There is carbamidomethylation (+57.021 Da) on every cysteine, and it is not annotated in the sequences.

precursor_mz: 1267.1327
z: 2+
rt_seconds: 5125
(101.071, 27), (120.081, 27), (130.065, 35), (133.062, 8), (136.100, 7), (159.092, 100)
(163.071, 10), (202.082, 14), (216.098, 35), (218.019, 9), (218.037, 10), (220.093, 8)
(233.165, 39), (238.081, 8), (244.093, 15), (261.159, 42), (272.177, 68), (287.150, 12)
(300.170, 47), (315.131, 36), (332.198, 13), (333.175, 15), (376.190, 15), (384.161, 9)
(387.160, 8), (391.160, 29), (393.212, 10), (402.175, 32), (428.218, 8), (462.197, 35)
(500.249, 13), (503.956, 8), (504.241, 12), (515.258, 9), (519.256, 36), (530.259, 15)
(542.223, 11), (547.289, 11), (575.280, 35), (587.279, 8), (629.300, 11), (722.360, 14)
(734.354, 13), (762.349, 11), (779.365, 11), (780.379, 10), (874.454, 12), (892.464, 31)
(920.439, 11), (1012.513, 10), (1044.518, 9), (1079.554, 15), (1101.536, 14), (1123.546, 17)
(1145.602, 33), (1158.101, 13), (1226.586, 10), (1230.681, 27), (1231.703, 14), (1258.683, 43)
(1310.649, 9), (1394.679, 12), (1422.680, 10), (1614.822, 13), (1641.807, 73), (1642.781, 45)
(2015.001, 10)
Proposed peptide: LFDQAFGLPRLPEEWSQWLGGS
Assignment confidence: 99%
Theoretical neutral mass: 2532.2438 Da
Cleavages seen: 15 of 21
Protein: Heat shock protein beta-1 (HSPB1, P04792)
Protein positions: 28-49
Organism: Homo sapiens
Neutral mass: 2532.251 Da
Order taken from the database: L1-F2, P9-R10, P12-E14, S16-Q17, G21-S22
Peak labels:
m/z 159.092: W immonium
m/z 1641.807: y14
m/z 272.177: internal-WL-CO
m/z 300.170: internal-WL
m/z 1258.683: b11
m/z 261.159: b2
m/z 233.165: a2
m/z 315.131: internal-DQA
m/z 519.256: y5
m/z 216.098: internal-SQ
m/z 462.197: internal-FDQA
m/z 575.280: b5
m/z 1145.602: b10
m/z 402.175: internal-WSQ
m/z 892.464: b8
m/z 391.160: internal-FDQ
m/z 120.081: F immonium
m/z 101.071: Q immonium
m/z 376.190: b3
m/z 244.093: internal-DQ
m/z 1079.554: y19++
m/z 333.175: y4
m/z 722.360: b6
m/z 202.082: y3-H2O
m/z 734.354: y7
m/z 874.454: b8-H2O
m/z 504.241: b4
m/z 762.349: b7-NH3
m/z 547.289: a5
m/z 629.300: y6-H2O
m/z 779.365: b7
m/z 920.439: y8
m/z 542.223: internal-PEEW
m/z 2015.001: b17
m/z 163.071: y2
m/z 515.258: internal-SQWL
m/z 220.093: y3

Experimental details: The biological material was derived from Homo sapiens. Fragmentation type: HCD.